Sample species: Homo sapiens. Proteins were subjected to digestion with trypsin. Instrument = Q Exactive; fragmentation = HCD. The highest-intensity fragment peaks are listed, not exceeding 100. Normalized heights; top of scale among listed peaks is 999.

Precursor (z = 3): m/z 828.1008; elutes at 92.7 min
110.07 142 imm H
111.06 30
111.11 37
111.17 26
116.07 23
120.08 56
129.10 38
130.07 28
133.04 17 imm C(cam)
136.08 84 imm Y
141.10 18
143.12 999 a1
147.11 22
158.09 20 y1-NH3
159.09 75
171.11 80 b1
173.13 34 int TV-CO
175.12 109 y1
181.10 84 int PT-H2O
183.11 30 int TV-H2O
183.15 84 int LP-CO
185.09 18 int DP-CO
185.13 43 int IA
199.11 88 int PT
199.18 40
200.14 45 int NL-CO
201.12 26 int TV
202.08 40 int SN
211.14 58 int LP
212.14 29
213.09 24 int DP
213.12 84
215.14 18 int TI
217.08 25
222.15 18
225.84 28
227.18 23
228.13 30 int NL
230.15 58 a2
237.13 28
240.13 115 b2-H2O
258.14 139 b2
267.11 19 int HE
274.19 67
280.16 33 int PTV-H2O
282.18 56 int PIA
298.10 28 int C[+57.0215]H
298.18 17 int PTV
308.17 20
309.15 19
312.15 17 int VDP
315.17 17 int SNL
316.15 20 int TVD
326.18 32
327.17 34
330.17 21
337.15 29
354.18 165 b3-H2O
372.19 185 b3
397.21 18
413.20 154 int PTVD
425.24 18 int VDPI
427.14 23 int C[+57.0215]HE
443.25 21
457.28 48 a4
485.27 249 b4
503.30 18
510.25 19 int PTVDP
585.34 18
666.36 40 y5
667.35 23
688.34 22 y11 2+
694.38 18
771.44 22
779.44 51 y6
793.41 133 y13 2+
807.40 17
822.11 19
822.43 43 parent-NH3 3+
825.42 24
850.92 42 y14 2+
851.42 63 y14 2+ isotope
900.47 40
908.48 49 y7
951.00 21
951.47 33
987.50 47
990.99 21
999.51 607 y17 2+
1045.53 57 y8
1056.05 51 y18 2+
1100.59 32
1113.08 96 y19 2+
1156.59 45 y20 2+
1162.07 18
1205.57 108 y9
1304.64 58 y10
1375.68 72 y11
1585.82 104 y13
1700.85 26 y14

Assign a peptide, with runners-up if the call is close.
[+57.0215]-LSNLPTVDPIAVC[+57.0215]HELYNTIR
Estimated confidence: 90%